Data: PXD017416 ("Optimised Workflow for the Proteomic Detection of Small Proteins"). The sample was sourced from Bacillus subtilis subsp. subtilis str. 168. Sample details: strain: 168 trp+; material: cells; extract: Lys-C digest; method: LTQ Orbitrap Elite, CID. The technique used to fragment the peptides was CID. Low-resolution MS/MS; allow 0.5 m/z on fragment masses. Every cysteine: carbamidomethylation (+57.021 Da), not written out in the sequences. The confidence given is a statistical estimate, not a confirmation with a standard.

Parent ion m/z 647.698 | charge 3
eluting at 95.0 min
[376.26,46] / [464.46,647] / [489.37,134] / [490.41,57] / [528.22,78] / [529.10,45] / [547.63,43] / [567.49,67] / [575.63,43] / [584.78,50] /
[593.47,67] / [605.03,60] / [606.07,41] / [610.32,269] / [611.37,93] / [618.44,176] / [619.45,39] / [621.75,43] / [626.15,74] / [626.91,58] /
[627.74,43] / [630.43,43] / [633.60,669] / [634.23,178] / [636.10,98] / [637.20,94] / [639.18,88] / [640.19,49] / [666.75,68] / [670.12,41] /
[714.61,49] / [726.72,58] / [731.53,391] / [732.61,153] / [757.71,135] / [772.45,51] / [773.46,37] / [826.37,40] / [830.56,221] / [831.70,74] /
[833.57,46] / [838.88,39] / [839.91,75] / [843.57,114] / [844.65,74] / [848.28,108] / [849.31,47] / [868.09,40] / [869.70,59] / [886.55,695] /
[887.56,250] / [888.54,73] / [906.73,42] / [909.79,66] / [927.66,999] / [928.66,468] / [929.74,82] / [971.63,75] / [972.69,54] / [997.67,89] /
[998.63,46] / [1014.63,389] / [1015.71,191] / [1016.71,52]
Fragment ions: 376.26 y3 +QTK, 489.37 y4 +L, 618.44 y5 +E, 731.53 y6 +I, 830.56 y7 +V, 927.66 y8 +P, 464.46 y8^2, 610.32 b5, 886.55 b7 +FE, 1014.63 b8 +K, 490.41 y4+i, 611.37 b5+i, 619.45 y5+i, 732.61 y6+i, 831.70 y7+i, 887.56 b7+i, 928.66 y8+i, 1015.71 b8+i
What it could be: {"[+43.0058]-APRLEFEKPVIELQTK": "70%"}